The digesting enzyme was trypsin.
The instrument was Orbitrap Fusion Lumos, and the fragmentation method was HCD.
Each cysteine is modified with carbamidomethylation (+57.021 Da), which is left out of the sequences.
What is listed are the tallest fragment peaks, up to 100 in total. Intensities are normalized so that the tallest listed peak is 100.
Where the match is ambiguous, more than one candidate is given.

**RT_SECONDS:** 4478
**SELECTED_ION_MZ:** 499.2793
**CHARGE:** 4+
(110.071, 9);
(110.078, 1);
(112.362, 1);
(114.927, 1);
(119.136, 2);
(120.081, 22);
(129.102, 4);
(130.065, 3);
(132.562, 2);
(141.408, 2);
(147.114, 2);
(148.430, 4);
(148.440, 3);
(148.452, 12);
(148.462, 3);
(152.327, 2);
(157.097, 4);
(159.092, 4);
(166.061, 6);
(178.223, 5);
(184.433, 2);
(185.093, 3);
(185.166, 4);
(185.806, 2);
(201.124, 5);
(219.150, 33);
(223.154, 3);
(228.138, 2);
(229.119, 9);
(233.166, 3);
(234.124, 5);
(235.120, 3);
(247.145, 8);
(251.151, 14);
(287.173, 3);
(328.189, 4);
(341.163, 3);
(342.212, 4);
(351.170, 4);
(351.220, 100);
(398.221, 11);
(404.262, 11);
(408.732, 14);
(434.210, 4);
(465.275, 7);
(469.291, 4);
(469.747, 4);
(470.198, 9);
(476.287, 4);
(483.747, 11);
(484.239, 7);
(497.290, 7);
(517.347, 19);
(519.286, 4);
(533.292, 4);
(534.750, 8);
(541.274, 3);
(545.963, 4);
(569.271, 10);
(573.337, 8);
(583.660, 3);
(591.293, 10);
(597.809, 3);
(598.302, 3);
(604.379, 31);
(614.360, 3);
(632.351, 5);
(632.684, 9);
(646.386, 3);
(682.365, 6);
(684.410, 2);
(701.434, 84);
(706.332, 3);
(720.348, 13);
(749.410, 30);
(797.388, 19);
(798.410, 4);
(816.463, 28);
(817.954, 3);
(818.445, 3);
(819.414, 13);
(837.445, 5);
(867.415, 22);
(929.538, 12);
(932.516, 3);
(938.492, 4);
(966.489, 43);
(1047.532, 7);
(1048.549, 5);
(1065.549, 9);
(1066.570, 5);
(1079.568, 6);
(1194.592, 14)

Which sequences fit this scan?
- VFIHPGWEVLDPSITRK [99%]

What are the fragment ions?
imm(H) (110.071); imm(F) (120.081); y1-H2O (129.102); y1 (147.114); int. PS-CO (157.097); imm(W) (159.092); int. PS (185.093); int. SI (201.124); a2 (219.150); int. IH-CO (223.154); int. EV (229.119); int. HP (235.120); b2 (247.145); int. IH (251.151); int. VLD (328.189); int. PGW (341.163); y6++ (351.220); int. FIH (398.221); y3 (404.262); y7++ (408.732); y8++ (465.275); a4 (469.291); b8++ (483.747); b4 (497.290); y4 (517.347); int. PGWEV (569.271); y5 (604.379); y16+++ (632.351); y16+++ M+1 (632.684); y6-NH3 (684.410); y6 (701.434); y13++ (749.410); y7 (816.463); b7 (837.445); y8 (929.538); a8 (938.492); b8 (966.489); b9-H2O (1047.532); b9 (1065.549)

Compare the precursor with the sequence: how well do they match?
The calculated m/z equals 499.2769; accordingly, the error equals +4.8 ppm.

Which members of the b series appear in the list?
b2, b4, b7, b8 and b9.

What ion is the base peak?
You are looking at y6++ at m/z 351.220, which corresponds to the last 6 residues (PSITRK), charge 2+.